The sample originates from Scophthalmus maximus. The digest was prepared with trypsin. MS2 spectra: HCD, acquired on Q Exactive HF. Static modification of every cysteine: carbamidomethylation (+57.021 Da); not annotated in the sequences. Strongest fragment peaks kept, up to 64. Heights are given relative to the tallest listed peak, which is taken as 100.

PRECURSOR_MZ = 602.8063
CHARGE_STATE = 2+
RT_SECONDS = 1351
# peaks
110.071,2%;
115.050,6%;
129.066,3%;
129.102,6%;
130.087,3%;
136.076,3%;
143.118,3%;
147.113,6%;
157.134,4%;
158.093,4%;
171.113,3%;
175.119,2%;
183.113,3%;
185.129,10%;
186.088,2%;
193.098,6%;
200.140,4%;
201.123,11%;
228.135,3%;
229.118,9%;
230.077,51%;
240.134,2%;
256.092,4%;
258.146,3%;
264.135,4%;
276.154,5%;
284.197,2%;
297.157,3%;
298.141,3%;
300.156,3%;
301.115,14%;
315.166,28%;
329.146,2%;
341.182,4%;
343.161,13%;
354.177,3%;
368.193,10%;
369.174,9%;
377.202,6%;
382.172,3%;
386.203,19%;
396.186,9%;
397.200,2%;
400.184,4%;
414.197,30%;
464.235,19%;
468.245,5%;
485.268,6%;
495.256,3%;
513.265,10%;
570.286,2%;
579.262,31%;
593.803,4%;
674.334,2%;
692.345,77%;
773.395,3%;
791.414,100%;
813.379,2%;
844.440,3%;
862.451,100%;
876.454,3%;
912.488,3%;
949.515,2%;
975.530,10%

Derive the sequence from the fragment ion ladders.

Precursor record: m/z 602.8063 | charge 2+ | neutral mass 1203.598 Da.

y series, reading in from the C-terminus, initial value water plus a proton (19.018):
y1 147.113: +128.095 = K
y2 276.154: +129.041 = E
y3 377.202: +101.048 = T
y4 464.235: +87.033 = S
y5 579.262: +115.027 = D
y6 692.345: +113.083 = L/I
y7 791.414: +99.069 = V
y8 862.451: +71.037 = A
y9 975.530: +113.079 = L/I
From the last y ion up to MH+: 229.08 = a gap that may be D + N (this step gives no order)

b series from the N-terminal end, starting value H+ (1.007):
b(n) 115.050: +114.043 = perhaps N, or G + G
b(n) 230.077: +115.027 = D
b(n) 343.161: +113.084 = L/I
b(n) 414.197: +71.036 = A
b(n) 513.265: +99.068 = V

So far the sequence reads [gap 114.043]DLAVLDSTEK, with masses in place of the unread parts. Read L as L or I.

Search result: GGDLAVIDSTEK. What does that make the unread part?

GG accounts for the 114.043 gap (calc. 114.043).
Total: 1203.598 Da calculated, 1203.598 Da from the precursor.

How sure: confident, 99%
Explained peaks:
115.050	b2
129.102	y1-18
130.087	y1-17
143.118	internal AV-28
147.113	y1
157.134	internal LA-28
171.113	internal AV
185.129	internal LA
201.123	internal DL-28
229.118	internal DL
230.077	b3
258.146	y2-18
276.154	y2
284.197	internal LAV
300.156	internal DLA
315.166	a4
343.161	b4
377.202	y3
386.203	a5
396.186	b5-18
414.197	b5
464.235	y4
485.268	a6
495.256	b6-18
513.265	b6
579.262	y5
593.803	prec-18^2
674.334	y6-18
692.345	y6
791.414	y7
844.440	y8-18
862.451	y8
975.530	y9